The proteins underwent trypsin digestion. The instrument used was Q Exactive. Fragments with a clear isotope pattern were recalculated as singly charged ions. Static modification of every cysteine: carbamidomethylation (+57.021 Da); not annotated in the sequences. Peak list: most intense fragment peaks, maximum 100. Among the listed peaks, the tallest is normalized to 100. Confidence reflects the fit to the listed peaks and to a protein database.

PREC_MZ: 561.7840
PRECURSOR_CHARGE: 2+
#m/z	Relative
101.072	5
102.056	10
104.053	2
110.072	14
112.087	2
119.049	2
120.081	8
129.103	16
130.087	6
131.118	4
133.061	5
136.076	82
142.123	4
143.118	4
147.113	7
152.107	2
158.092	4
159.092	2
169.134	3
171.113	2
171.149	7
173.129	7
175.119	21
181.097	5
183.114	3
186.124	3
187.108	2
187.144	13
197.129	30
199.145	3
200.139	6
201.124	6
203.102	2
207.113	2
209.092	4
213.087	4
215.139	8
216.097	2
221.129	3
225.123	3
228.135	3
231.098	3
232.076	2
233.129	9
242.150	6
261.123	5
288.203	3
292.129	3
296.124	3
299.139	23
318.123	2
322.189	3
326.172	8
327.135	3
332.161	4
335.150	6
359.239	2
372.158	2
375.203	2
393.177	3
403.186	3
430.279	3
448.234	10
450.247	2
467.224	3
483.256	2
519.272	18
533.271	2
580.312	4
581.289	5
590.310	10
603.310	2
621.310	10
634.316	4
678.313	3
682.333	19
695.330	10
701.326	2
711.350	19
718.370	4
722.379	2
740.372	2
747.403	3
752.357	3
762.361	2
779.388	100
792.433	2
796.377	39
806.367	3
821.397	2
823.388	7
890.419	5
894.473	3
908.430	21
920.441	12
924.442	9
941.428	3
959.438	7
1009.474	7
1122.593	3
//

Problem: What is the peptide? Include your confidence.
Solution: LTEPYALCR
Estimated confidence: 99%
Other candidates: none close

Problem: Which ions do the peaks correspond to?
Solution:
ion	m/z
y6	779.388
Y immonium	136.076
b2-H2O	197.129
y7	908.430
y1	175.119
y5	682.333
y4	519.272
a2	187.144
y3	448.234
E immonium	102.056
internal PY-CO	233.129
b2	215.139
b3-H2O	326.172
y8	1009.474
y2	335.150
y7-H2O	890.419
internal PY	261.123
internal PYA	332.161
y1-NH3	158.092
internal TE-H2O	213.087
internal TE	231.098
y6-NH3	762.361
y2-NH3	318.123
internal TE-CO	203.102
R-NH3 immonium	112.087

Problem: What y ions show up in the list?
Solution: y1, y2, y3, y4, y5, y6, y7 and y8.

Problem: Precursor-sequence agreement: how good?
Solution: The mass error is -0.4 ppm, as the calculated m/z is 561.7842.

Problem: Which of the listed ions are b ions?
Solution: b2.